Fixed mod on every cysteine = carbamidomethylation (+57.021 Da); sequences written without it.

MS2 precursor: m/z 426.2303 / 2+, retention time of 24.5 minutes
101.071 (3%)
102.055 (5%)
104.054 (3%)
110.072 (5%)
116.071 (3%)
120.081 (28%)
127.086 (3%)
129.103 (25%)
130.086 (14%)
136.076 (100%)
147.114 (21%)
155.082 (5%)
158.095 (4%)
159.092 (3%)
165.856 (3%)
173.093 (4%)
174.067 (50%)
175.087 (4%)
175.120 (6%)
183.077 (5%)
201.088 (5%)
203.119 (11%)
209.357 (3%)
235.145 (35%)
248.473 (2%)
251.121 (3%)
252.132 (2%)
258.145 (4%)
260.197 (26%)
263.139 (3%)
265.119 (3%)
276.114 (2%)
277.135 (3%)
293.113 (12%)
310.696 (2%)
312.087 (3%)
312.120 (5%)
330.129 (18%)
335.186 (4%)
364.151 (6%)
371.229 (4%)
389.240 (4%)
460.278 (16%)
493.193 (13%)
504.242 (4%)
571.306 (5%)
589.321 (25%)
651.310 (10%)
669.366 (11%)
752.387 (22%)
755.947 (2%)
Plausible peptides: {"VYEAEIK": 0.99}
Calculated mass: 850.4436 Da
Precursor error: +2.8 ppm
Backbone bonds with an ion: 6 of 6
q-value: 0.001
Source protein: Ketol-acid reductoisomerase (NADP(+)) (ilvC, A0AAP7N6T9)
Organism: Bacillus amyloliquefaciens
Peak identities: 147.114 y1 +K; 260.197 y2 +I; 389.240 y3 +E; 460.278 y4 +A; 589.321 y5 +E; 752.387 y6 +Y; 263.139 b2 +VY; 129.103 y1-H2O; 130.086 y1-NH3; 371.229 y3-H2O; 571.306 y5-H2O; 235.145 a2; 173.093 EA-CO internal; 183.077 EA-H2O internal; 201.088 EA internal; 265.119 YE-CO internal; 293.113 YE internal; 312.120 EAE-H2O internal; 330.129 EAE internal; 364.151 YEA internal; 493.193 YEAE internal; 102.055 immonium E; 136.076 immonium Y

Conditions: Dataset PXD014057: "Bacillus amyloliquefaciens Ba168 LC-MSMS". Sample species: Bacillus amyloliquefaciens. Enzymatic digestion was performed using trypsin. Instrument = Q Exactive.